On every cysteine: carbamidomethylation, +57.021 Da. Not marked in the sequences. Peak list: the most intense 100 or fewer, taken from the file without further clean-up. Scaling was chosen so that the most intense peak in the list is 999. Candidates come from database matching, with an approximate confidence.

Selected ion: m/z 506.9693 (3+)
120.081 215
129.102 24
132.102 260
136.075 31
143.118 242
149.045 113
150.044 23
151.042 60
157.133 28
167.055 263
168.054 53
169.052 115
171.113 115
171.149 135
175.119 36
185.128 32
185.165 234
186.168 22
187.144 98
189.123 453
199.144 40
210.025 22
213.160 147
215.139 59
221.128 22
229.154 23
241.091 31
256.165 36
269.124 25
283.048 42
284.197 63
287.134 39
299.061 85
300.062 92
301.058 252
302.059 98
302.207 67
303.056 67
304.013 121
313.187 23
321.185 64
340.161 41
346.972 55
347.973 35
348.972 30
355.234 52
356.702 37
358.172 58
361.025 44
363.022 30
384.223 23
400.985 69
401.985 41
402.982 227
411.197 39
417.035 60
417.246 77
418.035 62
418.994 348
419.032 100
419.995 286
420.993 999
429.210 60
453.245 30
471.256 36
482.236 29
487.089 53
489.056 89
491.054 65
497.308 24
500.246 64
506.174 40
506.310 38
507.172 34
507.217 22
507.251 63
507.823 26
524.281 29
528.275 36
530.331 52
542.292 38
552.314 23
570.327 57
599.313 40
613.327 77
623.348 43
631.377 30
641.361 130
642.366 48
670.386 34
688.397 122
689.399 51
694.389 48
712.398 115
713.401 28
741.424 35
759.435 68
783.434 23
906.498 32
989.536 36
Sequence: VVTLVTFAGTLLER
Confidence: 0.90
Formula: C70H119N17O20
Precursor error: +2.9 ppm
Intensity explained: 12%
Bond coverage: 8 of 13
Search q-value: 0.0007
Protein: Bcl-2-like protein 10 (BCL2L10, Q9HD36)
Protein positions: 97-110
Observed mass: 1517.886 Da
Ions assigned: 120.08 imm. F, 171.15 a2+, 688.40 y6+, 417.25 y3+, 759.44 y7+, 530.33 y4+, 689.40 y6+ iso1, 199.14 b2+, 287.13 y2-NH3+, 175.12 y1+, 989.54 y9-H2O+, 741.42 y7-H2O+, 670.39 y6-H2O+, 906.50 y8+, 631.38 y5+

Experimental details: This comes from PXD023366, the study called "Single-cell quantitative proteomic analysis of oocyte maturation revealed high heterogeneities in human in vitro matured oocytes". The origin of the sample is Homo sapiens. Recorded for this sample: material: oocyte (single cell); time: metaphase II; treatment: in vitro maturation. enzyme=trypsin. Acquisition: HCD on Q Exactive HF.